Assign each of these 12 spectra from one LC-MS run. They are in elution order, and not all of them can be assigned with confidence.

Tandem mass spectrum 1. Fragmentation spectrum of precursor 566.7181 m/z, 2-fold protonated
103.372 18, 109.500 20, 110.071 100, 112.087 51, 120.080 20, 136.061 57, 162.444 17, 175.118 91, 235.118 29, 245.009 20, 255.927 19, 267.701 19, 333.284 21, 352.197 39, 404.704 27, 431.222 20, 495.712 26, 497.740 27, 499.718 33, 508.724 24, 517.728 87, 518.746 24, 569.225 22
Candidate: unassigned

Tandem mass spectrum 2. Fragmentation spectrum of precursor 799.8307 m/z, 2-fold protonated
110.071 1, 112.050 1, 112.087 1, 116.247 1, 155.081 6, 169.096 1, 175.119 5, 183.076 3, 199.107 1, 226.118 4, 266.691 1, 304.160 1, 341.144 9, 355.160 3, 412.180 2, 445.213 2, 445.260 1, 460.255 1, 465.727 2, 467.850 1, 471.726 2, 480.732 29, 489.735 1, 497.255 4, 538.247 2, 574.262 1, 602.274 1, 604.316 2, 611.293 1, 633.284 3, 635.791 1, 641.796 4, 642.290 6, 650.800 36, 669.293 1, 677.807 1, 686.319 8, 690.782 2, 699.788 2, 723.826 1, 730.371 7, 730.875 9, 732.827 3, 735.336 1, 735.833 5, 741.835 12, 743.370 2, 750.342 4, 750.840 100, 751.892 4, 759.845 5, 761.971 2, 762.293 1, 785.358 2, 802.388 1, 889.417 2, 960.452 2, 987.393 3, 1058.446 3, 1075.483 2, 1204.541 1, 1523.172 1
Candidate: [Acetyl]-SAPGADASGSSGS[Phospho]NRR, probability 50%; [Acetyl]-SAPGADASGSS[Phospho]GSNRR, probability 25%; [Acetyl]-SAPGADASGS[Phospho]SGSNRR, probability 20%; [Acetyl]-SAPGADAS[Phospho]GSSGSNRR, probability 5%
The site of the modification is ambiguous.
Ions assigned (best match):
  750.840 precursor-H3PO4++
  650.800 y14-H3PO4++
  480.732 y10-H3PO4++
  341.144 int(PGAD)
  686.319 y15-H3PO4++
  155.081 int(PG)
  175.119 y1+
  226.118 int(APG)
  183.076 b2-H2O+
  355.160 b4+
  1058.446 y10+
  987.393 b12+
  699.788 y14++
  538.247 y11-H3PO4++
  445.213 y9-H3PO4++
  889.417 y9-H3PO4+
  412.180 int(PGADA)
  960.452 y10-H3PO4+
  690.782 y14-H2O++
  1075.483 y11-H3PO4+
  112.087 imm(R-NH3)
  445.260 y3+
  602.274 y13-H3PO4++
  802.388 y8-H3PO4+
  169.096 int(AP)

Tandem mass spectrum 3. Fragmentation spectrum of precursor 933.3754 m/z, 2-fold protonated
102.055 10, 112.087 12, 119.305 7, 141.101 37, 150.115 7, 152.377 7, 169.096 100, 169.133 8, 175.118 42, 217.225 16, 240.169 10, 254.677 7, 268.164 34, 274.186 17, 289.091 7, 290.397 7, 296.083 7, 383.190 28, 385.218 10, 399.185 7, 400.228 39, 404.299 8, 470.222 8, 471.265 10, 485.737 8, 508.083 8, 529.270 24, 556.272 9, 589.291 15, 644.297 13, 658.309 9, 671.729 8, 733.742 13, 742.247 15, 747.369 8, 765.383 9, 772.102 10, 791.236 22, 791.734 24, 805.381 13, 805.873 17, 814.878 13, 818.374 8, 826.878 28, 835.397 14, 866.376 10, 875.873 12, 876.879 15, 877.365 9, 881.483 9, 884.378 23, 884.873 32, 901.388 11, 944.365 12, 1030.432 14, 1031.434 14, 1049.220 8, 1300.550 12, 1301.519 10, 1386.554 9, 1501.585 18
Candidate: none found

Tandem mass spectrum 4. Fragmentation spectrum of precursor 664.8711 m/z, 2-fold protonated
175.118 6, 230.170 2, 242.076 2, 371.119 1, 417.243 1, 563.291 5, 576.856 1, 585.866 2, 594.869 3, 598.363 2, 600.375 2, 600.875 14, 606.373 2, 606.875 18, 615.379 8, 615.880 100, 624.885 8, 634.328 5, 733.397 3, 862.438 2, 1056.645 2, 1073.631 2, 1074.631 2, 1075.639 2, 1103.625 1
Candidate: no reliable match

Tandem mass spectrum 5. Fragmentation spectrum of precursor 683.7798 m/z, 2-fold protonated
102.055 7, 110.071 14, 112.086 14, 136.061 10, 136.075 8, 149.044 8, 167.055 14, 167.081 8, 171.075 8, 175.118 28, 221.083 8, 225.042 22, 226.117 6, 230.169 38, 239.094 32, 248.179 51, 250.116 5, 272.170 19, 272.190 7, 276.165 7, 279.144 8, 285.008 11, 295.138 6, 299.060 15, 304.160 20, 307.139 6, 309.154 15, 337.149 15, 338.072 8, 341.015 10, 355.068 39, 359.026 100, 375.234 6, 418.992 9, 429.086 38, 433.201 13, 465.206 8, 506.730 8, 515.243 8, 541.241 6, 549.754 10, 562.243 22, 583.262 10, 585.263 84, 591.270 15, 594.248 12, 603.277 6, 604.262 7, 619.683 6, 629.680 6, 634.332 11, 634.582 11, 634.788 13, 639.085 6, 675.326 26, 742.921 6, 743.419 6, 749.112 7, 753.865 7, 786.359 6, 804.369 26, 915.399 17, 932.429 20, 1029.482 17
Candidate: no peptide assigned

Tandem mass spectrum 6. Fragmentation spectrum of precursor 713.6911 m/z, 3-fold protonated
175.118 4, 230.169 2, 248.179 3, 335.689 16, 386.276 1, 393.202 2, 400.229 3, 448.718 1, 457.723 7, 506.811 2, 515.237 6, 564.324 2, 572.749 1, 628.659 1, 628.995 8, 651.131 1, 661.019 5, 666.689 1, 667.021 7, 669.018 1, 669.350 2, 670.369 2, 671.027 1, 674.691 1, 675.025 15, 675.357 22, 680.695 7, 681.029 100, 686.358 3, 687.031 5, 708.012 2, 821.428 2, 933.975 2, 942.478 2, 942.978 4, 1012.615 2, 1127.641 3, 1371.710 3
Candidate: none found

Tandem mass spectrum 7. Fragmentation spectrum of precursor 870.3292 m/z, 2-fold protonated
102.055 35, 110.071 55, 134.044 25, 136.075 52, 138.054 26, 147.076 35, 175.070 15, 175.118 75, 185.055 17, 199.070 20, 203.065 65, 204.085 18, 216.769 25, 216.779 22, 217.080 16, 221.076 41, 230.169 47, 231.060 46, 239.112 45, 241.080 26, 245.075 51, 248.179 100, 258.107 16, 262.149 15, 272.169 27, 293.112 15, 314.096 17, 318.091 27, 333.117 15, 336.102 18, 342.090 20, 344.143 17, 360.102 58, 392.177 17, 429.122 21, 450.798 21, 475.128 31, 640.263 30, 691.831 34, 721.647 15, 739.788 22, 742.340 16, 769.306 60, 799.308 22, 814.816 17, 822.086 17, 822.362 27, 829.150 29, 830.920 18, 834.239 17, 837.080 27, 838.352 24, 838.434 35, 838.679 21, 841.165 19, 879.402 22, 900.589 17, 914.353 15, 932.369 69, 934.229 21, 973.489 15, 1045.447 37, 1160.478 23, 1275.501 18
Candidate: not identified

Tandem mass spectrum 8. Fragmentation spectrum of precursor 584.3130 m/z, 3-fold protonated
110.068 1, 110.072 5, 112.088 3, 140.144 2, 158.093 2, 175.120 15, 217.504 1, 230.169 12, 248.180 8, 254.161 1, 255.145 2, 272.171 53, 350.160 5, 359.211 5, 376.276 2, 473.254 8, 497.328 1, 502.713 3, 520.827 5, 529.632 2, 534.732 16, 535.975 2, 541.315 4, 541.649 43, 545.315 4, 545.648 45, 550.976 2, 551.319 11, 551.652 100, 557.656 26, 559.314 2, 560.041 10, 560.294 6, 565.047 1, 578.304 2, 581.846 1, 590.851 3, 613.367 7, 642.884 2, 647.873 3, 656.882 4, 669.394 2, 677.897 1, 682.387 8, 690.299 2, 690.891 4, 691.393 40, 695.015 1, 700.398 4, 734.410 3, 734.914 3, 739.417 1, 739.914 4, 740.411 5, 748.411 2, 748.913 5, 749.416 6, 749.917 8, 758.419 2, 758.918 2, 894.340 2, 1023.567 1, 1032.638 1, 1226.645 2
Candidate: [TMT6plex]-ENPIK[TMT6plex]QGSS[Phospho]PR, probability 85%
Molecular formula: C66[13C]8H126N19[15N]2O25P; Calculated mass: 1749.9180 Da; Cleavages seen: 7 of 10; Residues whose order the peaks leave open: P3-K5, Q6-G7
Ions assigned:
  551.652 precursor-H3PO4+++
  272.171 y2+
  691.393 b9-H3PO4++
  175.120 y1+
  230.169 tag ion
  473.254 b2+
  613.367 b7++
  520.827 b5++
  359.211 b1+
  740.411 b10-H3PO4++ isotope
  656.882 b8++
  739.914 b10-H3PO4++
  590.851 y9-H3PO4++
  647.873 b8-H2O++
  112.088 imm(R-NH3)
  255.145 y2-NH3+
  578.304 precursor-H2O+++
  158.093 y1-NH3+
  254.161 y2-H2O+

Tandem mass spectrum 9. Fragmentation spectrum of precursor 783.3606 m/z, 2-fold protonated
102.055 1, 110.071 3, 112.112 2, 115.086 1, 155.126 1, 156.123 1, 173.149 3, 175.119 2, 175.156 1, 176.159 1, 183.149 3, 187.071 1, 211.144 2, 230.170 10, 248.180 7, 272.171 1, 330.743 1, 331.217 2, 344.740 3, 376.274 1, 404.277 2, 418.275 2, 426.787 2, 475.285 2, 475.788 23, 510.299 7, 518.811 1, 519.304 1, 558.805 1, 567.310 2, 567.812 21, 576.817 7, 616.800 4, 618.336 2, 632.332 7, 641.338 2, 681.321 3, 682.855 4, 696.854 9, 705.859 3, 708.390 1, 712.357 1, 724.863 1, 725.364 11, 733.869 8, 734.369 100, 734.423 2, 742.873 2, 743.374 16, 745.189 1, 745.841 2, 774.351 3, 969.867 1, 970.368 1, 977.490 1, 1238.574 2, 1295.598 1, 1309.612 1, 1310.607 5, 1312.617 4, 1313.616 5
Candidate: unknown

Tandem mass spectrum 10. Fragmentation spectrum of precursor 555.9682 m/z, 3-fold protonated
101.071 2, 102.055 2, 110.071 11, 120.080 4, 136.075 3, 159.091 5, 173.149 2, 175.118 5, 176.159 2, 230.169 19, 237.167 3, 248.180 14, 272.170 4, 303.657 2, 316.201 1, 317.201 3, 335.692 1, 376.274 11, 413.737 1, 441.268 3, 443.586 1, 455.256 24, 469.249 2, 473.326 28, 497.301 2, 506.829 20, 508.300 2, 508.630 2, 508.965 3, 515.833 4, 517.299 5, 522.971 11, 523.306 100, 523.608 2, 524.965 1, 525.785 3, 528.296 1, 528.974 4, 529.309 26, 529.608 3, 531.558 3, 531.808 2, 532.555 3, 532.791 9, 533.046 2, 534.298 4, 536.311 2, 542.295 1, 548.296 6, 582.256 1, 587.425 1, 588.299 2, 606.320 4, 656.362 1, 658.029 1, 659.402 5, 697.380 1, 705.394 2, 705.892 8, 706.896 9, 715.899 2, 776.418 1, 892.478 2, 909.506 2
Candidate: [TMT6plex]-QRPTGGT[Phospho]WPK[TMT6plex], probability 40%
Ions assigned:
  523.306 precursor-H3PO4+++
  473.326 y2+
  455.256 b7-H3PO4++
  230.169 tag ion
  376.274 y1+
  548.296 b8-H3PO4++
  659.402 y3+
  159.091 imm(W)
  237.167 y2++
  909.506 b7-H3PO4+
  101.071 imm(Q)
  497.301 b2-NH3+
  413.737 b6++

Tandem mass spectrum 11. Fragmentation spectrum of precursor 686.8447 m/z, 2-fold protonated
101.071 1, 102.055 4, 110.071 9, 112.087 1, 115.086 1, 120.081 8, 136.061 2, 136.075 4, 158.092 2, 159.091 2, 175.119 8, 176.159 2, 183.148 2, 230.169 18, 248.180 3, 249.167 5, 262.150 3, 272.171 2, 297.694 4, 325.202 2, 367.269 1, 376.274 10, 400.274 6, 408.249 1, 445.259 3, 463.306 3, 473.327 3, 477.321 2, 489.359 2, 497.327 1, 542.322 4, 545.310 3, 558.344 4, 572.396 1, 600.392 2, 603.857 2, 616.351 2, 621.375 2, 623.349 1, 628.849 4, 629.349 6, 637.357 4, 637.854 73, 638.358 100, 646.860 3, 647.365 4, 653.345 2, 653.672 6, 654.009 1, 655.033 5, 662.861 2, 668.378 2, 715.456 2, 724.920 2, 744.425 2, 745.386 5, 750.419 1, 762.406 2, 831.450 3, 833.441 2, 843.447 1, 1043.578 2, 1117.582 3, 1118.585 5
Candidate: [TMT6plex]-GSALWSLS[Phospho]SR, probability 65%; [TMT6plex]-GSALWS[Phospho]LSSR, probability 5%
The site of the modification is ambiguous.
Ions assigned (best match):
  638.358 precursor-H3PO4++ isotope
  637.854 precursor-H3PO4++
  230.169 tag ion
  175.119 y1+
  558.344 b4+
  262.150 y2+
  831.450 b6+
  445.259 b3+
  158.092 y1-NH3+
  744.425 b5+
  159.091 imm(W)
  112.087 imm(R-NH3)

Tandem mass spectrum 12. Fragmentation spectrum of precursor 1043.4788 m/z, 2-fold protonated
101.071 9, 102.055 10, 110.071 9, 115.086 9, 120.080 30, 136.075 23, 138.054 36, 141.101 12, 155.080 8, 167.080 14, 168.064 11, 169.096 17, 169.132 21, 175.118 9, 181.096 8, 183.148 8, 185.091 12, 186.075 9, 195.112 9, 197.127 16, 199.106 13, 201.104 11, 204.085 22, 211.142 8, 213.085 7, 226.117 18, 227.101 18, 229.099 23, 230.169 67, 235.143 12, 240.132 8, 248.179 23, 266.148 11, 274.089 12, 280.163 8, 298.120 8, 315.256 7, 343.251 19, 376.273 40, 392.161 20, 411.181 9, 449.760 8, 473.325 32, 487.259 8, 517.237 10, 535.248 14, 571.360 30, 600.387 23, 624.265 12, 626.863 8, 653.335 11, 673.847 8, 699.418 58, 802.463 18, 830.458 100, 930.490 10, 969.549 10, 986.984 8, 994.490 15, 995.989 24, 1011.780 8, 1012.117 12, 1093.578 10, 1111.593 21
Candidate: [TMT6plex]-ILDQMPPSPSS[Phospho]PMYVD, probability 75%; [TMT6plex]-ILDQMPPSPS[Phospho]SPMYVD, probability 10%
The site of the modification is ambiguous.
Ions assigned (best match):
  830.458 b5+
  230.169 tag ion
  699.418 b4+
  571.360 b3+
  136.075 imm(Y)
  1111.593 b8+
  392.161 int(PMY)
  343.251 b1+
  802.463 a5+
  994.490 precursor-H3PO4++
  624.265 y5+
  1093.578 b8-H2O+
  101.071 imm(Q)
  315.256 a1+

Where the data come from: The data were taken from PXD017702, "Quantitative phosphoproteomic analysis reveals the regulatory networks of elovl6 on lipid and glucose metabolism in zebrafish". The sample under study is from Danio rerio. Liver lysis in 8 M urea, trypsin digestion, TMT labelling and pooling, high-pH reverse-phase fractionation into 6 fractions, IMAC phosphopeptide enrichment; nanoLC (EASY-nLC 1000) Q Exactive Plus DDA, HCD. Experimental condition: material: liver; extract: IMAC phosphopeptide enrichment; tmt mix: wild type and elovl6 knockout livers. The proteins had been digested by trypsin. Fragmentation was carried out by HCD, with Q Exactive Plus as the instrument.